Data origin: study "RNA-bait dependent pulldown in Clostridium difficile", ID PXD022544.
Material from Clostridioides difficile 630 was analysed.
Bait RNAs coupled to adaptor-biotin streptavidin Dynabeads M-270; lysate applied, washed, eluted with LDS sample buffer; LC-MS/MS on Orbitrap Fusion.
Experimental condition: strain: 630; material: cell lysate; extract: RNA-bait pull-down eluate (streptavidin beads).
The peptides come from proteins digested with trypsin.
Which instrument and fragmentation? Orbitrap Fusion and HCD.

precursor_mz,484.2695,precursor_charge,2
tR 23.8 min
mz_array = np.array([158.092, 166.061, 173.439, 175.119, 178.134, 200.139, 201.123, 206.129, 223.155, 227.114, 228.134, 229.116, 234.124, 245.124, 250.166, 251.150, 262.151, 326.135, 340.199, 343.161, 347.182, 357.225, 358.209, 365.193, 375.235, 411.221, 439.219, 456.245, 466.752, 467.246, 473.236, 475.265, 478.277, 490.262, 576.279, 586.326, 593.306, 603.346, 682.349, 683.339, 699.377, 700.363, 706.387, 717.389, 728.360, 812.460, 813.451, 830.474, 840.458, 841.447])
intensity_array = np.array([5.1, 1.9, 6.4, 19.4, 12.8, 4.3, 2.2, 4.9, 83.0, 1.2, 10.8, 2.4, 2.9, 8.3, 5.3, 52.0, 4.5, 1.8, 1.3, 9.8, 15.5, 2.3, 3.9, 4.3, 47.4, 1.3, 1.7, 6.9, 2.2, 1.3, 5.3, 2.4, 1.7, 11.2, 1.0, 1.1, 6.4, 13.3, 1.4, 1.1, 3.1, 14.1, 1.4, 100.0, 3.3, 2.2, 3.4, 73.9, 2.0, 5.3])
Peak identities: 717.389 (y6), 223.155 (a2), 830.474 (y7), 251.150 (b2), 375.235 (y3), 175.119 (y1), 347.182 (b3-H2O), 700.363 (y6-NH3), 603.346 (y5), 490.262 (y4), 228.134 (internal LN), 343.161 (internal NID), 245.124 (y2-NH3), 456.245 (internal LNID), 593.306 (b5), 473.236 (y4-NH3), 158.092 (y1-NH3), 262.151 (y2), 200.139 (internal LN-CO), 365.193 (b3), 358.209 (y3-NH3), 813.451 (y7-NH3), 699.377 (y6-H2O), 475.265 (precursor-H2O²⁺), 229.116 (internal ID), 357.225 (y3-H2O), 201.123 (internal LS), 812.460 (y7-H2O), 478.277 (b4), 706.387 (b6), 586.326 (y5-NH3), 576.279 (b5-NH3)
Proposed peptide: HLNIDLSR (firm, 99%)
Formula: C41H70N14O13
Calculated mass: 966.5247 Da
Explained intensity: 90%
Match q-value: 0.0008
Taxon: Clostridioides difficile
Neutral mass: 966.524 Da